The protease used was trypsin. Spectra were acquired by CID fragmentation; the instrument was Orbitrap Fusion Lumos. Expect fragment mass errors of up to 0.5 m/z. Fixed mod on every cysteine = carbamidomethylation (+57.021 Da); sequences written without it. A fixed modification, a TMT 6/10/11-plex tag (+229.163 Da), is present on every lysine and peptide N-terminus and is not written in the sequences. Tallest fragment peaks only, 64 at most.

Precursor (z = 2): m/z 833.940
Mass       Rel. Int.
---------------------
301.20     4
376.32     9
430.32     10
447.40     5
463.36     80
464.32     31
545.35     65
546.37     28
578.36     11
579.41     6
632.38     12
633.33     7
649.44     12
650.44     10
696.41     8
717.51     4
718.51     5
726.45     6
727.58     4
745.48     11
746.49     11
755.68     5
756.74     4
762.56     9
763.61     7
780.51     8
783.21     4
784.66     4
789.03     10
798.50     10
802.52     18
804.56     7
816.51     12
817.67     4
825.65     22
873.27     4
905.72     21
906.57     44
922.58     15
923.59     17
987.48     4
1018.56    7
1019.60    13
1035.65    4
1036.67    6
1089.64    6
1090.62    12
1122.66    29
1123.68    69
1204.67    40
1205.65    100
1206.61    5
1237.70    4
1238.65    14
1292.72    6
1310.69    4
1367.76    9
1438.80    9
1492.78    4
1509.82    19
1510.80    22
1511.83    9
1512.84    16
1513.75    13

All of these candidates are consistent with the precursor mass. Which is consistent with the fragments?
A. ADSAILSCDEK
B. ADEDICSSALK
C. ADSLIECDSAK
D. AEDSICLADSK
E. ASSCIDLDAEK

The answer is D, AEDSICLADSK. How many b and y ions does each candidate match? 3 for A, 5 for B, 5 for C, 18 for D and 3 for E.

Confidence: 99%
Explained peaks: 376.32 y1; 463.36 y2; 578.36 y3; 649.44 y4; 762.56 y5; 922.58 y6; 1035.65 y7; 1122.66 y8; 1237.70 y9; 301.20 b1; 430.32 b2; 545.35 b3; 632.38 b4; 745.48 b5; 1018.56 b7; 1089.64 b8; 1204.67 b9; 717.51 a5; 464.32 y2 isotope; 546.37 b3 isotope